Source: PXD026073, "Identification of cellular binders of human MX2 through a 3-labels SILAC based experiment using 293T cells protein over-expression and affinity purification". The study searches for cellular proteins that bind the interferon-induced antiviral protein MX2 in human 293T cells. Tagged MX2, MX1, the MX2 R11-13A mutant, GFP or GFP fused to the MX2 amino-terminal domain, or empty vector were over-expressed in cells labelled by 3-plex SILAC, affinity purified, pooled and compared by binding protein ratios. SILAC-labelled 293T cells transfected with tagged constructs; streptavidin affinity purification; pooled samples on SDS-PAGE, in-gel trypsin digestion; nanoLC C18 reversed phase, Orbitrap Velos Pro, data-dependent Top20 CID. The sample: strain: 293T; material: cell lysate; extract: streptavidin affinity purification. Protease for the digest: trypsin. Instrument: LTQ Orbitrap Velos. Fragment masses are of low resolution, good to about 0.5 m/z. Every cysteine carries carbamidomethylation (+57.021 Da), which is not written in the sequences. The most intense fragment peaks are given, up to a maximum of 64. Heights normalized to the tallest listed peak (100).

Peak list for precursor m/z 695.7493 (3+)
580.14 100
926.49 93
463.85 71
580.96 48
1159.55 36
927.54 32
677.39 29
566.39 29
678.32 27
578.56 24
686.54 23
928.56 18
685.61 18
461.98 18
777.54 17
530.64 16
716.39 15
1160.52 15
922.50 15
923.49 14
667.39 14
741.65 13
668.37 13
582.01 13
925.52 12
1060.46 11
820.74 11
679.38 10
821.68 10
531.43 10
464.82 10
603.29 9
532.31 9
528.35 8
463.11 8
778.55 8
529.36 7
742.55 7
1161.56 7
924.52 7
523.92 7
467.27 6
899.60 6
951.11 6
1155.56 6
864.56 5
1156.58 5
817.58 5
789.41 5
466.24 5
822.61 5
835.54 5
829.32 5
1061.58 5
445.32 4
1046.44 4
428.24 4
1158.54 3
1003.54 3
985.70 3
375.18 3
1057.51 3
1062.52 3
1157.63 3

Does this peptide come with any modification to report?
Yes. Present: a heavy SILAC label on R4 and a heavy SILAC label on R19.

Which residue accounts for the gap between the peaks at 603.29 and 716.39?
Gap 113.10: leucine or isoleucine (L/I), residue mass 113.08.

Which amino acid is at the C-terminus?
R, that is, arginine.

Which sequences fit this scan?
IDLR(+10)PVLGEGVPILASFLR(+10)
Reliability: near certain, 99%
Other possibilities: none in contention

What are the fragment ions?
428.24 -> y3-17 | 445.32 -> y3 | 463.85 -> y8^2+ | 530.64 -> b10^2+ | 580.14 -> b11^2+ | 603.29 -> y5 | 685.61 -> b13^2+ | 716.39 -> y6 | 777.54 -> b15^2+ | 817.58 -> b7 | 820.74 -> b16^2+ | 829.32 -> y7 | 926.49 -> y8 | 927.54 -> y8 M+1 | 951.11 -> b18^2+ | 1003.54 -> b9 | 1060.46 -> b10 | 1061.58 -> b10 M+1 | 1159.55 -> b11 | 1160.52 -> b11 M+1

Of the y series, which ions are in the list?
y3, y5, y6, y7 and y8.

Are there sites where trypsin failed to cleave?
No missed cleavages.